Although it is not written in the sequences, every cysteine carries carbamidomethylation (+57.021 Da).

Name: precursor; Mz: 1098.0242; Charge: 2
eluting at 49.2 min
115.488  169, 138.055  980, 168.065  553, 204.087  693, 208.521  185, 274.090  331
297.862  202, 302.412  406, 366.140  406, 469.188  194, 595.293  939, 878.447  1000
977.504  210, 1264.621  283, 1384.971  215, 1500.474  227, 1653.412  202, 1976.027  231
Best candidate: ALESQELCGTEVPSVPEHGR
Conf.: toss-up, 60%
Annotation: {"y5": 595.293, "y8": 878.447, "y9": 977.504, "y12": 1264.621}

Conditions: Species of origin: Homo sapiens. Experimental condition: material: synovial fluid; clinical group: knee osteoarthritis. Proteins were digested with trypsin. Data were collected with HCD fragmentation on Q Exactive HF-X.